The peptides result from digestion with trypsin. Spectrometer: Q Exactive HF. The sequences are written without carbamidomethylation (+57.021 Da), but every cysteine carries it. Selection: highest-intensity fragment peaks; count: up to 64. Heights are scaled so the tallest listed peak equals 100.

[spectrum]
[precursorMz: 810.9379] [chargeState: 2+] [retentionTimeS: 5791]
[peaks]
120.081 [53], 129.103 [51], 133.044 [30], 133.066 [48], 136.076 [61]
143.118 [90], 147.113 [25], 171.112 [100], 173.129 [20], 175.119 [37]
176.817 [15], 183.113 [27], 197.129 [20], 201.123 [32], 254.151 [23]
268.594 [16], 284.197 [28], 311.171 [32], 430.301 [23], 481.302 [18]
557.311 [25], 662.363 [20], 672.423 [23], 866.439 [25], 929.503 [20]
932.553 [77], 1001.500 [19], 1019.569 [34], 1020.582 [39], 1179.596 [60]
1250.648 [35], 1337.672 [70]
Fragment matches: 147.113 y1 +K, 430.301 y4 +GLL, 672.423 y6 +LE, 932.553 y8 +PY, 1019.569 y9 +S, 1179.596 y10 +C, 1250.648 y11 +A, 1337.672 y12 +S, 171.112 b2 +AV, 284.197 b3 +I, 129.103 y1-H2O, 143.118 a2, 173.129 int(IS-CO), 183.113 int(IS-H2O), 201.123 int(IS), 133.044 Imm-C(cam), 136.076 Imm-Y
Putative IDs:
* AVISACSPYLEGLLK (prob. 0.99)
Theoretical neutral mass: 1619.8593 Da
Share of listed intensity explained: 66%
Bonds covered: 9 of 14